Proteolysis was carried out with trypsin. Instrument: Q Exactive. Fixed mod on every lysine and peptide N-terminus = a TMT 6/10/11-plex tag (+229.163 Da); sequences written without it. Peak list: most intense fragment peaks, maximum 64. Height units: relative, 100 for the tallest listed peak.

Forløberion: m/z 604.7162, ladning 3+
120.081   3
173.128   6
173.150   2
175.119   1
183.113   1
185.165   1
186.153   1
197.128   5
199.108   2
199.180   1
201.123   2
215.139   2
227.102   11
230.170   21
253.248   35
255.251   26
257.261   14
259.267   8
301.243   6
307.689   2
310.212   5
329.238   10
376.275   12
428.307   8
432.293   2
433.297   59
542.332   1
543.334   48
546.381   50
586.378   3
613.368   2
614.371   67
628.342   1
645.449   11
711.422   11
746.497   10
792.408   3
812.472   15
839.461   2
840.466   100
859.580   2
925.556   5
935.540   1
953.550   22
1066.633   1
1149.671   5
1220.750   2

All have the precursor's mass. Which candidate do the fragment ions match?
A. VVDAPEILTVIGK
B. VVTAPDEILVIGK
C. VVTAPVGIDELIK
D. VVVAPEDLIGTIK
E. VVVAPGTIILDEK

A. Match counts for b and y ions: 14 for A, 7 for B, 3 for C, 3 for D and 3 for E.

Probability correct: 99%
Ion assignments:
internal TV-28	173.128
internal TV-18	183.113
internal LT-18	197.128
internal PE-28	199.108
internal TV	201.123
internal LT	215.139
internal PE	227.102
cleaved tag	230.170
a1	301.243
b1	329.238
y1	376.275
b2	428.307
y2	433.297
b3	543.334
y3	546.381
a4	586.378
b4	614.371
y4	645.449
b5	711.422
y5	746.497
a6	812.472
b6	840.466
y6	859.580
a7	925.556
b7-18	935.540
b7	953.550
b8	1066.633
b9-18	1149.671